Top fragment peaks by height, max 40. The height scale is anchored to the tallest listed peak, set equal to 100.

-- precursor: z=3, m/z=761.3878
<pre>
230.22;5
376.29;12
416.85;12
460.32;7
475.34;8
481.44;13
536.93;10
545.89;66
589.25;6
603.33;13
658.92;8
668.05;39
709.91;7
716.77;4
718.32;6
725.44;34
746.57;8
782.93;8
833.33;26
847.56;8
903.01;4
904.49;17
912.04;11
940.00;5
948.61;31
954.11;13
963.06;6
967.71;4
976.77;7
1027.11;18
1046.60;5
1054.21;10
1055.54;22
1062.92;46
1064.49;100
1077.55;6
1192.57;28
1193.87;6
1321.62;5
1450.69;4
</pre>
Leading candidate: [TMT6plex]-TEEEDDEDEEK[TMT6plex]VK[TMT6plex] - 0.99
Formula: C87[13C]12H159N18[15N]3O39
Calculated mass: 2281.1418 Da
Precursor mass error: -0.1 ppm
Matched intensity: 61%
Bond coverage: 12 of 12
Organism: Paratrimastix pyriformis
Peak assignments: y5++ at 545.89, y7++ at 668.05, y8++ at 725.44, b6 at 948.61, b8 at 1192.57, b5 at 833.33, b11++ at 904.49, y6++ at 603.33, y4++ at 481.44, b12++ at 954.11, y3++ at 416.85, y1 at 376.29, y11++ at 912.04, y10++ at 847.56, y7-H2O++ at 658.92, y9++ at 782.93, y2 at 475.34, y12++ at 976.77, b2 at 460.32, b7 at 1077.55, b3 at 589.25, b4 at 718.32, b9 at 1321.62, b10 at 1450.69, y12-H2O++ at 967.71, y11-H2O++ at 903.01

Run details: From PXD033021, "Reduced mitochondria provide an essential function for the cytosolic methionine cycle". Sample organism: Paratrimastix pyriformis. The protein sample was treated with trypsin for digestion. Fragmentation was carried out by CID, with Orbitrap Fusion as the instrument. Low-resolution MS/MS; allow 0.5 m/z on fragment masses.